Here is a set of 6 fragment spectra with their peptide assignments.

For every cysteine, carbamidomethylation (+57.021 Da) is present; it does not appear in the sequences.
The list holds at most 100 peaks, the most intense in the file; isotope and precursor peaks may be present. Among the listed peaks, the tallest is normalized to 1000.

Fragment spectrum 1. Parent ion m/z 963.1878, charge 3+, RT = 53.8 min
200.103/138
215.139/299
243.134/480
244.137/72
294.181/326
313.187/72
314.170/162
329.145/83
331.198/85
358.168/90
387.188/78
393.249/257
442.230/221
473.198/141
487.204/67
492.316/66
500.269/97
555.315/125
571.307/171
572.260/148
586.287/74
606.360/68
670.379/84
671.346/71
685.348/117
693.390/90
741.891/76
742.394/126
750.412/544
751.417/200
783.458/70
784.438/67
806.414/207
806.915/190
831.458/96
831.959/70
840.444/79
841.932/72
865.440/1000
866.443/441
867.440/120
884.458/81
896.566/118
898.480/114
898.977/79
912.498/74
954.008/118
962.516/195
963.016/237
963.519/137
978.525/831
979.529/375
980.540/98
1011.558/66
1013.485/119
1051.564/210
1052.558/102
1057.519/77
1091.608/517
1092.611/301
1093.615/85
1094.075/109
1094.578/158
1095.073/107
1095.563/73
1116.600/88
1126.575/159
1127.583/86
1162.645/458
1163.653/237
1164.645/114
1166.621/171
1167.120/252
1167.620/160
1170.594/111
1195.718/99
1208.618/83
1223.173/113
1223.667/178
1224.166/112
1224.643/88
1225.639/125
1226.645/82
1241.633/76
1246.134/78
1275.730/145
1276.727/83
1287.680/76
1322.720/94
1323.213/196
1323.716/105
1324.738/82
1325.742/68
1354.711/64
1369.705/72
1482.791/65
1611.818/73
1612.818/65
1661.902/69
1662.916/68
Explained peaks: 200.103 internal-AQ, 215.139 a2, 243.134 b2, 244.137 b2 iso1, 294.181 y2, 313.187 internal-AQL, 314.170 b3, 329.145 internal-EAQ, 387.188 internal-KEE, 393.249 y3, 442.230 b4, 492.316 y4, 500.269 internal-KEEL, 555.315 b5, 606.360 y5, 693.390 y6, 741.891 b13^2+, 742.394 b13^2+ iso1, 750.412 y7, 751.417 y7 iso1, 806.414 b14^2+, 806.915 b14^2+ iso1, 831.458 y15^2+, 831.959 y15^2+ iso1, 865.440 y8, 866.443 y8 iso1, 867.440 y8 iso2, 898.480 b16^2+, 898.977 b16^2+ iso1, 978.525 y9, 979.529 y9 iso1, 980.540 y9 iso2, 1011.558 b18^2+, 1013.485 b9, 1051.564 y19^2+, 1091.608 y10, 1092.611 y10 iso1, 1093.615 y10 iso2, 1126.575 b10, 1127.583 b10 iso1, 1162.645 y11, 1163.653 y11 iso1, 1166.621 y21^2+, 1167.120 y21^2+ iso1, 1167.620 y21^2+ iso2, 1208.618 b11-NH3, 1223.173 y22^2+, 1223.667 y22^2+ iso1, 1224.166 y22^2+ iso2, 1225.639 b11, 1226.645 b11 iso1, 1275.730 y12, 1276.727 y12 iso1, 1322.720 y24^2+, 1323.213 y24^2+ iso1, 1323.716 y24^2+ iso2, 1482.791 b13, 1611.818 b14, 1612.818 b14 iso1, 1661.902 y15, 1662.916 y15 iso1
Proposed sequence: LEAQLTENNIVKEELALLDGSNVVFK selected as M+1 (90%)

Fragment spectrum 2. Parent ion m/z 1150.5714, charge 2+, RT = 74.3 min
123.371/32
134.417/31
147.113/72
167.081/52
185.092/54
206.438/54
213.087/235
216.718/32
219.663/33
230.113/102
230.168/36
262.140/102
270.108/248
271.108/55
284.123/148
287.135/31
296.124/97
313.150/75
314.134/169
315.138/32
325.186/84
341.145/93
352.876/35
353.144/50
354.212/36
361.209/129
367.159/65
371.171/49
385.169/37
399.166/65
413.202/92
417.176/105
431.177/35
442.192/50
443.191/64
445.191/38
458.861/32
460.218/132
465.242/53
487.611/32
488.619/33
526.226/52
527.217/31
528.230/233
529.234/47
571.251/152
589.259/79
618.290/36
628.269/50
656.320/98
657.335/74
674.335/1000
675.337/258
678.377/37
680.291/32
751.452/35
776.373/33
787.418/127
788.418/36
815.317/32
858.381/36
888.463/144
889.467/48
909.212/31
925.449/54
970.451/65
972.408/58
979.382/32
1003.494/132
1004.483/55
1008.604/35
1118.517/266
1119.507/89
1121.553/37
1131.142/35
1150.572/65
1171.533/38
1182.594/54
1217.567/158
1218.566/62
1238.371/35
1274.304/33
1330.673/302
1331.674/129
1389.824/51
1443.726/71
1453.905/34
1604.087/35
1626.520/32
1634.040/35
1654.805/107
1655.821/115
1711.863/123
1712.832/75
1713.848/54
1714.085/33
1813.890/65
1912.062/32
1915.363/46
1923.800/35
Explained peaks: 147.113 y1, 167.081 internal-PS-H2O, 185.092 internal-PS, 213.087 internal-PD, 230.113 internal-ATG, 262.140 y2, 270.108 internal-GPD, 284.123 internal-PDA, 296.124 internal-PSE-H2O, 314.134 internal-PSE, 315.138 internal-PSE iso1, 325.186 internal-PNI, 341.145 internal-GPDA, 361.209 y3, 385.169 internal-PDAT, 399.166 b4-H2O, 413.202 internal-PSEV, 417.176 b4, 431.177 internal-VDDT, 442.192 internal-PDATG, 445.191 internal-DDTL, 528.230 internal-PSEVD, 529.234 internal-PSEVD iso1, 571.251 b6-H2O, 589.259 b6, 628.269 b7-H2O, 656.320 y6-H2O, 657.335 y12-NH3^2+, 674.335 y6, 675.337 y6 iso1, 787.418 y7, 788.418 y7 iso1, 888.463 y8, 889.467 y8 iso1, 970.451 b10, 1003.494 y9, 1118.517 y10, 1150.572 parent^2+, 1330.673 y12, 1331.674 y12 iso1, 1711.863 y16
Proposed sequence: FGPDATGPNILVDDTLPSEVDK (99%)
Precursor error: +2.7 ppm

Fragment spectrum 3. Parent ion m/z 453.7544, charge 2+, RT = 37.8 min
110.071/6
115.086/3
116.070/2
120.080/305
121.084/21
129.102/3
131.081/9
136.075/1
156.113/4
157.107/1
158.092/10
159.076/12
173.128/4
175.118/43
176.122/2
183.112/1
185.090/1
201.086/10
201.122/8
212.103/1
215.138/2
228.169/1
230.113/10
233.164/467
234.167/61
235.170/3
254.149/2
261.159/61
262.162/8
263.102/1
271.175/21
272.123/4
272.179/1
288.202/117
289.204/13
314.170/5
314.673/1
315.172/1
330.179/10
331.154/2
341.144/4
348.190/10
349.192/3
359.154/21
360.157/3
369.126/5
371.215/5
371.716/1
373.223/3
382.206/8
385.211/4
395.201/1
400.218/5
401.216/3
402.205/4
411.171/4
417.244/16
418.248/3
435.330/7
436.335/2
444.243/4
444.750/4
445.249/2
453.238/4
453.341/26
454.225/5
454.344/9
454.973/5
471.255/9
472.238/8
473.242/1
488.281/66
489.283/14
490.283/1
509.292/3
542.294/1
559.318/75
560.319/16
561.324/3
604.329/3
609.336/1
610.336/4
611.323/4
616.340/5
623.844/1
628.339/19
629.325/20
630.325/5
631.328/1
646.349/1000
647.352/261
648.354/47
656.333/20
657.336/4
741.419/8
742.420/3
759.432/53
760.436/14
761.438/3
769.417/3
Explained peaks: 120.080 immonium F, 121.084 immonium F iso1, 131.081 internal-SA-CO, 157.107 y1-H2O, 158.092 y1-NH3, 159.076 internal-SA, 173.128 internal-IS-CO, 175.118 y1, 176.122 y1 iso1, 183.112 internal-IS-H2O, 201.086 internal-AE, 201.122 internal-IS, 212.103 internal-SAA-H2O, 230.113 internal-SAA, 233.164 a2, 234.167 a2 iso1, 235.170 a2 iso2, 261.159 b2, 262.162 b2 iso1, 271.175 y2-NH3, 272.123 internal-AAE, 272.179 y2-NH3 iso1, 288.202 y2, 289.204 y2 iso1, 314.170 internal-AEL, 315.172 internal-AEL iso1, 330.179 b3-H2O, 348.190 b3, 349.192 b3 iso1, 359.154 internal-SAAE, 360.157 internal-SAAE iso1, 371.215 y7-H2O^2+, 371.716 y7-H2O^2+ iso1, 400.218 y3-NH3, 417.244 y3, 418.248 y3 iso1, 471.255 y4-NH3, 488.281 y4, 489.283 y4 iso1, 490.283 y4 iso2, 542.294 y5-NH3, 559.318 y5, 560.319 y5 iso1, 561.324 y5 iso2, 628.339 y6-H2O, 629.325 y6-NH3, 630.325 y6-NH3 iso1, 631.328 y6-NH3 iso2, 646.349 y6, 647.352 y6 iso1, 648.354 y6 iso2, 741.419 y7-H2O, 742.420 y7-H2O iso1, 759.432 y7, 760.436 y7 iso1, 761.438 y7 iso2
Proposed sequence: FISAAELR (99%)
Precursor error: -3.1 ppm

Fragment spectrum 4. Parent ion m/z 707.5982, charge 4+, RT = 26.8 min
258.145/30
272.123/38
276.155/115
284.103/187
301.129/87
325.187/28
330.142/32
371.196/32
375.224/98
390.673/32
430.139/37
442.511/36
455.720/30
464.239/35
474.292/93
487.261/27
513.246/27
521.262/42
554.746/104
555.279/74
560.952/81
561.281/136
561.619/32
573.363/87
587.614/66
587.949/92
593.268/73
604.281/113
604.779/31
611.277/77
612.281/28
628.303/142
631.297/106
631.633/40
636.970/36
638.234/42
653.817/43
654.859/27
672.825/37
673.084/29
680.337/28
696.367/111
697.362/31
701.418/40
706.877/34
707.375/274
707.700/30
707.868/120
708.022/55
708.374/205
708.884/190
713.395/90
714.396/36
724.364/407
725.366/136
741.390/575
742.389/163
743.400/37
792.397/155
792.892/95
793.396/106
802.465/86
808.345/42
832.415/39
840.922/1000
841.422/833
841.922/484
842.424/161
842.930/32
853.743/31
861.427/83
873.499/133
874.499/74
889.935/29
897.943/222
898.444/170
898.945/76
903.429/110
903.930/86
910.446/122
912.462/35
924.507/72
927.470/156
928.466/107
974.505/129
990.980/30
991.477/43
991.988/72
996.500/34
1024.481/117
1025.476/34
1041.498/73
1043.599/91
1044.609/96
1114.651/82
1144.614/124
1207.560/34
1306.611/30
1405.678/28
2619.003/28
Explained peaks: 258.145 y2-H2O, 276.155 y2, 375.224 y3, 430.139 internal-PGCD, 474.292 y4, 560.952 y16^3+, 561.281 y16^3+ iso1, 561.619 y16^3+ iso2, 573.363 y5, 638.234 internal-PGCDHA, 701.418 y6, 792.397 y15^2+, 792.892 y15^2+ iso1, 793.396 y15^2+ iso2, 802.465 y7, 832.415 y16-NH3^2+, 840.922 y16^2+, 841.422 y16^2+ iso1, 841.922 y16^2+ iso2, 842.424 y16^2+ iso3, 873.499 y8, 874.499 y8 iso1, 897.943 y17^2+, 898.444 y17^2+ iso1, 898.945 y17^2+ iso2, 990.980 y18^2+, 991.477 y18^2+ iso1, 1043.599 y10, 1044.609 y10 iso1, 1114.651 y11
Proposed sequence: [Acetyl]-M[Oxidation]RGETTLWNPGCDHAGIATQVVVEK (90%)
Precursor error: +7.3 ppm

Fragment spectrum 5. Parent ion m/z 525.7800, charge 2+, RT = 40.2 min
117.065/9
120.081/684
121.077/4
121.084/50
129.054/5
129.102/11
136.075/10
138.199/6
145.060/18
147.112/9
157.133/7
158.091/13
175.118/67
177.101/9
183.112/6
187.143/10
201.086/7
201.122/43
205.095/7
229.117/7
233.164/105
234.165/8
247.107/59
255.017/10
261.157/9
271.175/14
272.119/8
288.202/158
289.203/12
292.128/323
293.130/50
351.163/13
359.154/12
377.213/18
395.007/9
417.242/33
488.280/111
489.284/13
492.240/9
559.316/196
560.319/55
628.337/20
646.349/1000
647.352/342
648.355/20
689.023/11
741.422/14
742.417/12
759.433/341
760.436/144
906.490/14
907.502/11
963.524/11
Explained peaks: 117.065 a2, 120.081 immonium F, 121.084 immonium F iso1, 145.060 b2, 158.091 y1-NH3, 175.118 y1, 177.101 internal-GF-CO, 183.112 internal-IS-H2O, 201.086 internal-AE, 201.122 internal-IS, 205.095 internal-GF, 233.164 internal-FI-CO, 234.165 internal-FI-CO iso1, 261.157 internal-FI, 271.175 y2-NH3, 288.202 y2, 289.203 y2 iso1, 292.128 b3, 293.130 b3 iso1, 359.154 internal-SAAE, 417.242 y3, 488.280 y4, 489.284 y4 iso1, 492.240 b5, 559.316 y5, 560.319 y5 iso1, 628.337 y6-H2O, 646.349 y6, 647.352 y6 iso1, 648.355 y6 iso2, 741.422 y7-H2O, 759.433 y7, 760.436 y7 iso1, 963.524 y9
Proposed sequence: SGFISAAELR (99%)
Precursor error: -4.9 ppm

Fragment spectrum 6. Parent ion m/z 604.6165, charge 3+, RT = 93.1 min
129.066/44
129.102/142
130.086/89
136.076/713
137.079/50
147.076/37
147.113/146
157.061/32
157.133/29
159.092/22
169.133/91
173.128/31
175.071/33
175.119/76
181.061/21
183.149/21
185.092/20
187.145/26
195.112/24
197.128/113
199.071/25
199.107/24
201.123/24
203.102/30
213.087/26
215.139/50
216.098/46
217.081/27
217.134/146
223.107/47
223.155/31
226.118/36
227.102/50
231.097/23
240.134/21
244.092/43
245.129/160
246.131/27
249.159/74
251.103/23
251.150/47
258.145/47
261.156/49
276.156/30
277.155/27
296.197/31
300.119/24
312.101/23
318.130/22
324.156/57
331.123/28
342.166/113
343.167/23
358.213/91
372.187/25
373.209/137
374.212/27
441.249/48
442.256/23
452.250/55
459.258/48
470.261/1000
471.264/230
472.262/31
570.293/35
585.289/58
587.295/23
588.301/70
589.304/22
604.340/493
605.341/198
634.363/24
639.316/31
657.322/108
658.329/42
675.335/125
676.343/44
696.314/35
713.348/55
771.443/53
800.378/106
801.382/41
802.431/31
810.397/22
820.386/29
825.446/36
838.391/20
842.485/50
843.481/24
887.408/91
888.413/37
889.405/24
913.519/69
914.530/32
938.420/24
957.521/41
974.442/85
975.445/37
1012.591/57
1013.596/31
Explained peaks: 129.102 y1-H2O, 130.086 y1-NH3, 136.076 immonium Y, 137.079 immonium Y iso1, 147.076 internal-SS-CO, 147.113 y1, 157.061 internal-SS-H2O, 175.071 internal-SS, 185.092 internal-DP-CO, 187.145 internal-LT-CO, 195.112 internal-PP, 197.128 internal-LT-H2O, 199.071 internal-ES-H2O, 199.107 internal-PE-CO, 203.102 internal-TE-CO, 213.087 internal-DP, 215.139 internal-LT, 216.098 internal-SQ, 217.081 internal-ES, 217.134 a2, 223.107 internal-SY-CO, 227.102 internal-PE, 231.097 internal-TE, 244.092 internal-QD, 245.129 b2, 246.131 b2 iso1, 251.103 internal-SY, 258.145 y2-H2O, 276.156 y2, 300.119 internal-TES-H2O, 318.130 internal-TES, 324.156 internal-PPE, 331.123 internal-SQD, 358.213 b3, 373.209 y3, 374.212 y3 iso1, 441.249 b4-H2O, 442.256 b4-H2O iso1, 452.250 y4-H2O, 459.258 b4, 470.261 y4, 471.264 y4 iso1, 570.293 b5-H2O, 585.289 y5, 588.301 b5, 589.304 b5 iso1, 657.322 b6-H2O, 658.329 b6-H2O iso1, 675.335 b6, 676.343 b6 iso1, 696.314 y6-NH3, 713.348 y6, 800.378 y7, 801.382 y7 iso1, 820.386 b7-H2O, 838.391 b7, 887.408 y8, 888.413 y8 iso1, 974.442 y9, 975.445 y9 iso1
Proposed sequence: PFLTESYSSSQDPPEK (99%)
Precursor error: +0.9 ppm

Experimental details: The sample was taken from Homo sapiens. Method used for fragmentation: HCD.